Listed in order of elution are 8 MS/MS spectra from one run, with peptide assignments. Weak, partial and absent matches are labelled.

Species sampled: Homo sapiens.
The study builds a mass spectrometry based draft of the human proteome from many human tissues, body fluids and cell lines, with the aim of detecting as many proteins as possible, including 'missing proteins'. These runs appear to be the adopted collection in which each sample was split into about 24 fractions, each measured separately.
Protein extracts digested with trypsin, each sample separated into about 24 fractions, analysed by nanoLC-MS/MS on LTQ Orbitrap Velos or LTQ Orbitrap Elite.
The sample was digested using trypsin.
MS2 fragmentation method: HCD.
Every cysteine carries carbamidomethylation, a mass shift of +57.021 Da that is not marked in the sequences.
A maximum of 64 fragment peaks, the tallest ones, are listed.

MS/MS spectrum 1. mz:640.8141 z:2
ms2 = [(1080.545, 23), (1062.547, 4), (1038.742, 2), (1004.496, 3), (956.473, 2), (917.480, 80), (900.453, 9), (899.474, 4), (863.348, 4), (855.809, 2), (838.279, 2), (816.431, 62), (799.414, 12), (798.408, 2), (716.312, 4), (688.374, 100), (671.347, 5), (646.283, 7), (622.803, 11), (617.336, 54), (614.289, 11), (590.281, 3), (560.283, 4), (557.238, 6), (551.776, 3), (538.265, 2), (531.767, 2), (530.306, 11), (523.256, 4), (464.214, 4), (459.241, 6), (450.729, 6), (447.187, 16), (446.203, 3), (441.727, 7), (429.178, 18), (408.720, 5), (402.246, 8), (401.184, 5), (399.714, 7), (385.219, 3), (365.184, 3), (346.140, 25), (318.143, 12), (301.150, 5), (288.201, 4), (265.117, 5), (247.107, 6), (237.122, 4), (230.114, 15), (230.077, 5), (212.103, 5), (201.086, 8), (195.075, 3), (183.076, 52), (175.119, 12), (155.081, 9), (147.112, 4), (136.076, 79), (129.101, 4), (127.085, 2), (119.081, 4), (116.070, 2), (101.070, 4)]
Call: [Acetyl]-TGYTQASQNIR
Est. probability: 0.99
Precursor error: -1.6 ppm; Bond coverage: 9 of 10; From protein: Pancreatic triacylglycerol lipase (PNLIP, P16233); Organism: Homo sapiens; Order taken from the database: T1-G2
Peak assignments: {"175.12": "y1 +R", "288.20": "y2 +I", "402.25": "y3 +N", "530.31": "y4 +Q", "617.34": "y5 +S", "688.37": "y6 +A", "816.43": "y7 +Q", "408.72": "y7++", "917.48": "y8 +T", "459.24": "y8++", "1080.55": "y9 +Y", "201.09": "b2 +[Acetyl]-TG", "385.22": "y3-NH3", "671.35": "y6-NH3", "799.41": "y7-NH3", "399.71": "y7-H2O++", "899.47": "y8-H2O", "900.45": "y8-NH3", "450.73": "y8-NH3++", "531.77": "y9-H2O++", "560.28": "y10-H2O++", "183.08": "b2-H2O", "346.14": "b3-H2O", "447.19": "b4-H2O", "646.28": "b6-H2O", "116.07": "a1", "212.10": "int(TQ-H2O)", "230.11": "int(TQ)", "237.12": "int(YT-CO)", "247.11": "int(YT-H2O)", "265.12": "int(YT)", "301.15": "int(TQA)", "464.21": "int(YTQA)", "101.07": "imm. Q", "136.08": "imm. Y"}

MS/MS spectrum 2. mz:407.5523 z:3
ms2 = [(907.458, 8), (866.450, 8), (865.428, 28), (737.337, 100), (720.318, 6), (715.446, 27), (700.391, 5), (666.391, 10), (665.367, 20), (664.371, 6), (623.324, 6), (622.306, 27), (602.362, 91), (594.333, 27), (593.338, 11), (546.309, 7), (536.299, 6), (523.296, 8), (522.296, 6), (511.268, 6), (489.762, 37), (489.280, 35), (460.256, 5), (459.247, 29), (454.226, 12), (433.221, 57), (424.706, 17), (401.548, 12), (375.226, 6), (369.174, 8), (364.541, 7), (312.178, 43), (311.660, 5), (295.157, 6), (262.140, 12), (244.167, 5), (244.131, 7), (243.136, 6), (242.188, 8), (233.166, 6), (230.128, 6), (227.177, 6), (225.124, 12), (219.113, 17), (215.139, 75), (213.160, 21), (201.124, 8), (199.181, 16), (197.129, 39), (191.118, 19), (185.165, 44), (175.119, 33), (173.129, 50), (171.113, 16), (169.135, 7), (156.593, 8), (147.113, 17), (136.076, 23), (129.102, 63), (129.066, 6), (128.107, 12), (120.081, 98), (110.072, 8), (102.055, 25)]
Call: [Acetyl]-SIIKDYFHR
Est. probability: 0.99
Precursor error: +0.1 ppm; Bond coverage: 8 of 8; From protein: Glycine amidinotransferase, mitochondrial (GATM, P50440); Organism: Homo sapiens; Order taken from the database: none
Peak assignments: {"175.12": "y1 +R", "312.18": "y2 +H", "156.59": "y2++", "459.25": "y3 +F", "230.13": "y3++", "622.31": "y4 +Y", "311.66": "y4++", "737.34": "y5 +D", "369.17": "y5++", "865.43": "y6 +K", "433.22": "y6++", "489.76": "y7++ +I", "546.31": "y8++ +I", "364.54": "y8+++", "243.14": "b2 +[Acetyl]-SI", "720.32": "y5-NH3", "424.71": "y6-NH3++", "225.12": "b2-H2O", "102.06": "a1", "215.14": "a2", "401.55": "p-H2O+++", "199.18": "int(II-CO)", "227.18": "int(II)", "242.19": "int(IK)", "244.13": "int(KD)", "110.07": "imm. H", "120.08": "imm. F", "136.08": "imm. Y"}

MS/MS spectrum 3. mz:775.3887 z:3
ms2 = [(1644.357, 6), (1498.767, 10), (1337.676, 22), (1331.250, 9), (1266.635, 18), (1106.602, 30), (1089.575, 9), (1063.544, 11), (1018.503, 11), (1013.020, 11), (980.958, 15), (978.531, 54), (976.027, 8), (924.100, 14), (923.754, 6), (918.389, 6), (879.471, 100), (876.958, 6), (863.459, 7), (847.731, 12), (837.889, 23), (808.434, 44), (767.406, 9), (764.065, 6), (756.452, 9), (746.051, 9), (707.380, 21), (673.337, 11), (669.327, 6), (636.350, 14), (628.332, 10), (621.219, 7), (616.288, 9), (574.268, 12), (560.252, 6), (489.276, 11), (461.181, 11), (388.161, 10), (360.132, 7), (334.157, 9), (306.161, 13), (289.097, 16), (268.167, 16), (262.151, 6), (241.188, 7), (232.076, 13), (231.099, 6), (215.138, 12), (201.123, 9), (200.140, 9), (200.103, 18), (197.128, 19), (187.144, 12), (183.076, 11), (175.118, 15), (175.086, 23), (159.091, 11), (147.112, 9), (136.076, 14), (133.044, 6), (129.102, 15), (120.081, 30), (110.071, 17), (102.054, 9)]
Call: AMHGM[Oxidation]TKLTACQVATAFNLSR
Est. probability: 0.50
Could also be: AM[Oxidation]HGMTKLTACQVATAFNLSR (0.40)
The doubt is over which residue is modified.
From protein: Probable bifunctional dTTP/UTP pyrophosphatase/methyltransferase protein (ASMTL, O95671); Organism: Homo sapiens
Peak assignments, taking the likeliest candidate: {"175.12": "y1 +R", "262.15": "y2 +S", "489.28": "y4 +NL", "636.35": "y5 +F", "707.38": "y6 +A", "808.43": "y7 +T", "879.47": "y8 +A", "978.53": "y9 +V", "1106.60": "y10 +Q", "1266.64": "y11 +C", "1337.68": "y12 +A", "669.33": "y12++", "1089.58": "y10-NH3", "767.41": "y14-H2O++", "187.14": "int(LT-CO)", "197.13": "int(LT-H2O)", "201.12": "int(LS)", "215.14": "int(LT)", "232.08": "int(AC)", "289.10": "int(CQ)", "360.13": "int(ACQ)", "461.18": "int(TACQ)", "110.07": "imm. H", "120.08": "imm. F", "133.04": "imm. C(cam)"}

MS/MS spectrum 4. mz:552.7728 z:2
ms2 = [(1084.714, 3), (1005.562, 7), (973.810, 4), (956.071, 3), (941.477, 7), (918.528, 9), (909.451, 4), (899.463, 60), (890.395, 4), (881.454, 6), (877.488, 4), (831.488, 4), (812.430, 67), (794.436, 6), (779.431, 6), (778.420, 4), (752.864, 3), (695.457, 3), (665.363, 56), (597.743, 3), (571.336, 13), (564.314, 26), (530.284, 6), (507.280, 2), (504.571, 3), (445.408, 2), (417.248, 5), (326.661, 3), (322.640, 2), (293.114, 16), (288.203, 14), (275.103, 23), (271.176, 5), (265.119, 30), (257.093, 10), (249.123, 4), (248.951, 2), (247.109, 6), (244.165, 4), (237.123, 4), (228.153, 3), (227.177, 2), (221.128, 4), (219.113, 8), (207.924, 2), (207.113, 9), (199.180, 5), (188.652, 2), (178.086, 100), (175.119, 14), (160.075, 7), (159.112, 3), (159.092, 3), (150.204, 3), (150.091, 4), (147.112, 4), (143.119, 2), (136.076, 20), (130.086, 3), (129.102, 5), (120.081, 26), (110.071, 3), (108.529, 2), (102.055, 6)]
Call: [Acetyl]-YSFTFELR
Est. probability: 0.99
Precursor error: +2.1 ppm; Bond coverage: 7 of 7; Order taken from the database: none
Peak assignments: {"175.12": "y1 +R", "288.20": "y2 +L", "417.25": "y3 +E", "564.31": "y4 +F", "665.36": "y5 +T", "812.43": "y6 +F", "899.46": "y7 +S", "293.11": "b2 +[Acetyl]-YS", "271.18": "y2-NH3", "881.45": "y7-H2O", "275.10": "b2-H2O", "178.09": "a1", "265.12": "a2", "221.13": "int(FT-CO)", "249.12": "int(FT)", "102.06": "imm. E", "120.08": "imm. F", "136.08": "imm. Y"}

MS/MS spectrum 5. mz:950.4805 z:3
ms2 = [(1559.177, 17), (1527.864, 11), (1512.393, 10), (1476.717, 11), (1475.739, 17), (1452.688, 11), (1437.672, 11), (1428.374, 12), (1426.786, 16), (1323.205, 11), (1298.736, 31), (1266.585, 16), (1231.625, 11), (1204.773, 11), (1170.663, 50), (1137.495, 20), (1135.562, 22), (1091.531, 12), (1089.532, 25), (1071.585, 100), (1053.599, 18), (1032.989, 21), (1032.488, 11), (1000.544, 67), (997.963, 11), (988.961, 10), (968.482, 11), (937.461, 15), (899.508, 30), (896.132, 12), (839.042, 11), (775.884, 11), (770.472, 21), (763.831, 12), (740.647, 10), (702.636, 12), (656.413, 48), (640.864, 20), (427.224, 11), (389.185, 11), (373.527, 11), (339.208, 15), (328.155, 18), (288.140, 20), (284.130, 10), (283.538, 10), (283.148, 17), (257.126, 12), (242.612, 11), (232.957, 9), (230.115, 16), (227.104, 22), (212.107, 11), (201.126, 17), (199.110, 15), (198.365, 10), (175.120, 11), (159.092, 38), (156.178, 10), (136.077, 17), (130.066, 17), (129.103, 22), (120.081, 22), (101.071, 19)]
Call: YNKWETIEAWTQQVATENPALISR with an M+1 precursor
Est. probability: 0.90
Bond coverage: 10 of 23; From protein: Carboxypeptidase B (CPB1, P15086); Organism: Homo sapiens; Order taken from the database: Y1-A9, W10-T11, P19-S23
Peak assignments: {"175.12": "y1 +R", "656.41": "y6", "770.47": "y7 +N", "899.51": "y8 +E", "1000.54": "y9 +T", "1071.59": "y10 +A", "1170.66": "y11 +V", "1298.74": "y12 +Q", "1426.79": "y13 +Q", "1135.56": "b9", "775.88": "b12++ +WTQ", "1053.60": "y10-H2O", "640.86": "y12-H2O++", "389.19": "b3-NH3", "288.14": "b4-NH3++", "101.07": "imm. Q", "136.08": "imm. Y", "159.09": "imm. W"}

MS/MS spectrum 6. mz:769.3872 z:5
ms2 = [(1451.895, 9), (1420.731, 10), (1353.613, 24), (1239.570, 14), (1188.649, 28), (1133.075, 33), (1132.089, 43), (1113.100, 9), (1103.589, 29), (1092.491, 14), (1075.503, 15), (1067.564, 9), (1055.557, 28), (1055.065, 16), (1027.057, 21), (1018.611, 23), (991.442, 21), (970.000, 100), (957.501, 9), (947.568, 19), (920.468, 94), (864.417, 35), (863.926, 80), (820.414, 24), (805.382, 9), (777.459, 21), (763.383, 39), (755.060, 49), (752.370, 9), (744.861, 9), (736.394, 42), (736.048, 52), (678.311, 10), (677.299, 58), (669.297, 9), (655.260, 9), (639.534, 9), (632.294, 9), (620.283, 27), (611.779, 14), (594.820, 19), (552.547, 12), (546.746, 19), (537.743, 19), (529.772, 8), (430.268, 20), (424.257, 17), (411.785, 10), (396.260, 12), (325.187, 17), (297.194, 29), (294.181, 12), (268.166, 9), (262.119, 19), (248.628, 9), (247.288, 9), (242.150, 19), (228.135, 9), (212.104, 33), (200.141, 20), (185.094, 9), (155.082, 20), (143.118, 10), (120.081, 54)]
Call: DPNPMHIDATFNIIGPGIVLSNPDRPCHQIDLFK with an M+1 precursor
Est. probability: 0.85
Bond coverage: 15 of 33; From protein: Glycine amidinotransferase, mitochondrial (GATM, P50440); Organism: Homo sapiens; Order taken from the database: D1-I7, D8-A9, G17-I18, P23-L32, F33-K34
Peak assignments: {"294.18": "y2 +FK", "763.38": "y12++", "820.41": "y13++ +N", "863.93": "y14++ +S", "920.47": "y15++ +L", "970.00": "y16++ +V", "1055.07": "y18++ +GI", "1103.59": "y19++ +P", "736.05": "y19+++", "1132.09": "y20++ +G", "755.06": "y20+++", "1188.65": "y21++ +I", "805.38": "b7", "991.44": "b9 +DA", "1092.49": "b10 +T", "546.75": "b10++", "1239.57": "b11 +F", "620.28": "b11++", "1353.61": "b12 +N", "677.30": "b12++", "537.74": "b10-H2O++", "611.78": "b11-NH3++", "185.09": "a2", "155.08": "int(GP)", "200.14": "int(NI-CO)", "212.10": "int(PN)", "228.14": "int(NI)", "242.15": "int(QI)", "262.12": "int(FN)", "268.17": "int(IGP)", "325.19": "int(IGPG)", "120.08": "imm. F"}

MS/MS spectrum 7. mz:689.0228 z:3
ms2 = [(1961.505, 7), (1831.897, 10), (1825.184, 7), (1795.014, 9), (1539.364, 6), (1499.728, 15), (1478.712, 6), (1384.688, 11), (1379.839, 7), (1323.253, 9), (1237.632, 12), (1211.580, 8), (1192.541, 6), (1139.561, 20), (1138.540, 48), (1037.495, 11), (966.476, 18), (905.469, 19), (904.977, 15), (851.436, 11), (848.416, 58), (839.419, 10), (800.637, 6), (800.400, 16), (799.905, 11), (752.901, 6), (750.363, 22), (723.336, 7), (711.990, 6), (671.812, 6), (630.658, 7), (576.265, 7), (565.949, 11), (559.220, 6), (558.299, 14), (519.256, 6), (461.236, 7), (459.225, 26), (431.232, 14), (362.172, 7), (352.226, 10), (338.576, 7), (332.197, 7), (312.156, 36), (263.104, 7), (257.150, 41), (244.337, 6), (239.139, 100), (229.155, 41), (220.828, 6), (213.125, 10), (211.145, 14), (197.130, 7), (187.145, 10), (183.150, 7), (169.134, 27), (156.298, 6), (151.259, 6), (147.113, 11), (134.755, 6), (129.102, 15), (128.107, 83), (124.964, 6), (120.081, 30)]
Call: [Acetyl]-ITLPVDFVTADKFDENAK
Est. probability: 0.99
Precursor error: +2.4 ppm; Bond coverage: 15 of 17; From protein: Phosphoglycerate kinase 1 (PGK1, P00558); Organism: Homo sapiens; Order taken from the database: I1-T2, N16-A17
Peak assignments: {"147.11": "y1 +K", "332.20": "y3 +NA", "461.24": "y4 +E", "576.27": "y5 +D", "723.34": "y6 +F", "362.17": "y6++", "851.44": "y7 +K", "966.48": "y8 +D", "1037.50": "y9 +A", "519.26": "y9++", "1138.54": "y10 +T", "1237.63": "y11 +V", "1384.69": "y12 +F", "1499.73": "y13 +D", "750.36": "y13++", "799.91": "y14++ +V", "848.42": "y15++ +P", "565.95": "y15+++", "904.98": "y16++ +L", "257.15": "b2 +[Acetyl]-IT", "129.10": "y1-H2O", "839.42": "y15-H2O++", "239.14": "b2-H2O", "352.23": "b3-H2O", "128.11": "a1", "229.16": "a2", "169.13": "int(PV-CO)", "183.15": "int(LP-CO)", "197.13": "int(PV)", "211.15": "int(LP)", "263.10": "int(DF)", "312.16": "int(PVD)", "459.23": "int(PVDF)", "558.30": "int(PVDFV)", "120.08": "imm. F", "800.40": "y14++ M+1"}

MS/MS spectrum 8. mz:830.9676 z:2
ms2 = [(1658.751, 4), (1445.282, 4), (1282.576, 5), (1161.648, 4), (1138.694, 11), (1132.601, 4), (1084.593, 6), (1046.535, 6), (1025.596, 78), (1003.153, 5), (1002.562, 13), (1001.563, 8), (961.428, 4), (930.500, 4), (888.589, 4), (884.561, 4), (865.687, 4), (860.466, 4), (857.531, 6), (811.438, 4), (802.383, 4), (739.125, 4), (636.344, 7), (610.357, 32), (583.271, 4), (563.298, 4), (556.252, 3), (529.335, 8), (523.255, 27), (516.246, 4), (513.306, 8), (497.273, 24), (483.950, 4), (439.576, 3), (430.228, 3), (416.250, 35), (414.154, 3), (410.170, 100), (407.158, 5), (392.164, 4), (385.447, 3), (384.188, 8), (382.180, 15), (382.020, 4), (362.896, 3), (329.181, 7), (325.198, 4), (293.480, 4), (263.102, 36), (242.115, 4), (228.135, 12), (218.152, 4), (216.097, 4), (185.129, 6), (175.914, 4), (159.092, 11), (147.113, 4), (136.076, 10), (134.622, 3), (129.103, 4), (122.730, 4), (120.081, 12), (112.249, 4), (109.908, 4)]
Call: [Acetyl]-YGFLLPASQIIPTAK
Est. probability: 0.99
Precursor error: -1.8 ppm; Bond coverage: 8 of 14; From protein: Carboxypeptidase A1 (CPA1, P15085); Organism: Homo sapiens; Order taken from the database: Y1-G2, P6-I10, P12-T13
Peak assignments: {"147.11": "y1 +K", "218.15": "y2 +A", "416.25": "y4 +PT", "529.34": "y5 +I", "1025.60": "y10", "513.31": "y10++", "1138.69": "y11 +L", "263.10": "b2 +[Acetyl]-YG", "410.17": "b3 +F", "523.26": "b4 +L", "636.34": "b5 +L", "1132.60": "b10", "129.10": "y1-H2O", "392.16": "b3-H2O", "382.18": "a3", "216.10": "int(SQ)", "329.18": "int(SQI)", "384.19": "int(PASQ)", "497.27": "int(PASQI)", "610.36": "int(PASQII)", "120.08": "imm. F", "136.08": "imm. Y"}